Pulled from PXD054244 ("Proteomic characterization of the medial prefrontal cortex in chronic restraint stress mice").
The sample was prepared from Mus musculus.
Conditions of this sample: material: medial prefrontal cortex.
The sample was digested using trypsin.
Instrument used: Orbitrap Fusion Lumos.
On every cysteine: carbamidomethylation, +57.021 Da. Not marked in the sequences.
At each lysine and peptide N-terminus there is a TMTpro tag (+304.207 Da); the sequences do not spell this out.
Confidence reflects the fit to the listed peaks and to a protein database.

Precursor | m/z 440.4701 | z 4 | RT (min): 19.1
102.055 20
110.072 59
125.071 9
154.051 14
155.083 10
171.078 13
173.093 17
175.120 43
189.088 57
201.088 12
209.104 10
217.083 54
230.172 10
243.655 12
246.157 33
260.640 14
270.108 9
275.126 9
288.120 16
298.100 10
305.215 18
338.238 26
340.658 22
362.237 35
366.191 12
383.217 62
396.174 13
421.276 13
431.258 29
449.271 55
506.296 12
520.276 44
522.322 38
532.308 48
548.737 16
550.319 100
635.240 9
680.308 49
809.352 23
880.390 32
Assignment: GSTISEAECHHAR, probability 0.99
Mods: only the fixed ones | Monoisotopic mass: 1757.8440 Da | Precursor mass error: +4.2 ppm | From protein: PHD finger protein 24 (Phf24, Q80TL4) | Species: Mus musculus
Peak assignments:
b3: 550.319
y3: 383.217
imm H: 110.072
ST internal: 189.088
b2: 449.271
SE internal: 217.083
y5: 680.308
b3-H2O: 532.308
y4: 520.276
y1: 175.120
a3: 522.322
b1: 362.237
y2: 246.157
y7: 880.390
b2-H2O: 431.258
y6: 809.352
y5^2: 340.658
imm E: 102.055
cleaved tag: 305.215
EA-CO internal: 173.093
SEA internal: 288.120
y9^2: 548.737
y4^2: 260.640
a2: 421.276
y6-H2O^2: 396.174
ST-H2O internal: 171.078
EA internal: 201.088
y3-NH3: 366.191
HA internal: 209.104
CH internal: 298.100
SEA-H2O internal: 270.108
HH internal: 275.126